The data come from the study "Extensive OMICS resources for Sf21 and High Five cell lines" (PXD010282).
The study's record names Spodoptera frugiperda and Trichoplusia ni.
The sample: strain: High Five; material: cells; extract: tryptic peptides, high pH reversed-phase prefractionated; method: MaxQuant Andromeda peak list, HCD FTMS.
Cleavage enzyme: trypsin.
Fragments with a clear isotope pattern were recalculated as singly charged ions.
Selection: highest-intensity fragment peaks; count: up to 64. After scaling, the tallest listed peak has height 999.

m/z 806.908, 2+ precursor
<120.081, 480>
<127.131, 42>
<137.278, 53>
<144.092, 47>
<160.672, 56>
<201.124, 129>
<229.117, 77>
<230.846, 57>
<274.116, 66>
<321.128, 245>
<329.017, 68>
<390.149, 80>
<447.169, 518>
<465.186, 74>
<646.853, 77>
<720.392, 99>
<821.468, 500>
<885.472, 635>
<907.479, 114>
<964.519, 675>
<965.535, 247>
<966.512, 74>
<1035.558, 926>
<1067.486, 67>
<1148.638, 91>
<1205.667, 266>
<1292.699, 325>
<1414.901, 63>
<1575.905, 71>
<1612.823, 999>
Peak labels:
| m/z | ion |
|---|---|
| 964.519 | y9 |
| 1035.558 | y10 |
| 1148.638 | y11 |
| 1205.667 | y12 |
| 1292.699 | y13 |
| 646.853 | y13(2+) |
| 720.392 | y14(2+) |
| 321.128 | b2 |
| 465.186 | b4 |
| 390.149 | b3-H2O |
| 447.169 | b4-H2O |
| 1612.823 | p |
| 201.124 | int SI |
| 120.081 | F immonium |
Putative peptide: (ac)-MFSGIAGAFRSIGEK - fairly high, 90%
Chemical formula: C72H113N19O21S
Bond coverage: 6 of 14
Precursor neutral mass: 1611.801 Da